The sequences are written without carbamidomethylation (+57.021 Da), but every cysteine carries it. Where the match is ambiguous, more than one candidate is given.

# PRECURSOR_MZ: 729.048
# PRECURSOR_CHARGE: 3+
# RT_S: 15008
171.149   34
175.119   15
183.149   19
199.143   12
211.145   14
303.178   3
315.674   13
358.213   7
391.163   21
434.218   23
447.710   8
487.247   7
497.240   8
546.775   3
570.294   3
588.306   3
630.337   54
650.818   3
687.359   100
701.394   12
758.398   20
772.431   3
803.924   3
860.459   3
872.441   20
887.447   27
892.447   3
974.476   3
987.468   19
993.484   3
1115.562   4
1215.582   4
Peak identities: y1+ +R 175.119, y2+ +Q 303.178, y3+ +M 434.218, y5+ +PV 630.337, y5++ 315.674, y6+ +G 687.359, y7+ +A 758.398, y8+ +N 872.441, y9+ +D 987.468, y11+ +DL 1215.582, b2+ +VV 199.143, a2+ 171.149, int(PL-CO) 183.149, int(PL) 211.145, int(PLF) 358.213, int(PLFET) 588.306
Putative IDs:
#1 VVPLFETLADLDNAGPVMQR: 0.99
Molecular formula: C97H157N25O30S
Bond coverage: 10 of 19
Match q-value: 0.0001
Source protein: Phosphoenolpyruvate carboxylase (ppc, Q88MR4)
Protein positions: 497-516
Protein's organism: Pseudomonas putida
Observed mass: 2184.122 Da

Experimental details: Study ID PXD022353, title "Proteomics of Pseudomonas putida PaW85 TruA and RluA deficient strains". Biological source: Pseudomonas putida KT2440. Sample details: strain: PaW85 (KT2440 isogenic); material: whole cells; genotype: truA deletion; medium: M9 glucose + casamino acids; time: mid-log phase. Peptides were produced with trypsin as the protease. Instrument used: LTQ Orbitrap XL.